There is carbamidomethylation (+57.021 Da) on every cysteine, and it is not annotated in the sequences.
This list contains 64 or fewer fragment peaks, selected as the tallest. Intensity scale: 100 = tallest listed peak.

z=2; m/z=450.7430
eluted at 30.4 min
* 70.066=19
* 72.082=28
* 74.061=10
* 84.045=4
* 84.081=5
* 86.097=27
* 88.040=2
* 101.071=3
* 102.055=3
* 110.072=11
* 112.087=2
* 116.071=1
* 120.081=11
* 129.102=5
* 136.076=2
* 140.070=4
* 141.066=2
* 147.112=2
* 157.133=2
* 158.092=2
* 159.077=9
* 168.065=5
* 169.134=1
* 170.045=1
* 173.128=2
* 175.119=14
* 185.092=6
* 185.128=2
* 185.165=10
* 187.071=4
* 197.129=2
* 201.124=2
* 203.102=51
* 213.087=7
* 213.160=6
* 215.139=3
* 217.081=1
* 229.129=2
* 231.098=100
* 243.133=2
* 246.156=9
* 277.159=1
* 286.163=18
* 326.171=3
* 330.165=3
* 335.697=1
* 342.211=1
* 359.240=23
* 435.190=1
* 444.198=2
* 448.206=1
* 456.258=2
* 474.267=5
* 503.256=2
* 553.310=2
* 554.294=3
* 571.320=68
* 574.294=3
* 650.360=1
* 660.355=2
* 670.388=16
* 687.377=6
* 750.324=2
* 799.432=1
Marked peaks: 70.066: P immonium | 72.082: V immonium | 74.061: a1 | 84.045: E-18 immonium | 86.097: L/I immonium | 88.040: D immonium | 102.055: E immonium | 112.087: R-17 immonium | 157.133: int(IA-28) | 158.092: y1-17 | 169.134: int(VP-28) | 175.119: y1 | 185.128: int(IA) | 197.129: int(VP) | 203.102: a2 | 213.087: b2-18 | 229.129: y2-17 | 231.098: b2 | 246.156: y2 | 277.159: y5-18^2 | 286.163: y5^2 | 326.171: int(EVP) | 330.165: b3 | 335.697: y6^2 | 342.211: y3-17 | 359.240: y3 | 456.258: y4-18 | 474.267: y4 | 553.310: y5-18 | 554.294: y5-17 | 571.320: y5 | 670.388: y6 | 799.432: y7
Best candidate: TEVPDIAR (99%)
Calculated mass: 899.4712 Da
Intensity explained: 79%
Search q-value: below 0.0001
From protein: HTH OST-type domain-containing protein (MXAN_0030, Q1DGB0)
Residues: 209-216
Taxon: Myxococcus xanthus
Measured neutral mass: 899.471 Da

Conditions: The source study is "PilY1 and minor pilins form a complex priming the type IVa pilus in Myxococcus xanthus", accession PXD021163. The material is from Myxococcus xanthus DK 1622. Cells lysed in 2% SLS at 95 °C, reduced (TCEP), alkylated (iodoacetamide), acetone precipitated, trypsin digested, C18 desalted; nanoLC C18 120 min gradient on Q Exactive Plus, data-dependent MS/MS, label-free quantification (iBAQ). Conditions of this sample: strain: DK1622 derivative. Digestion: trypsin.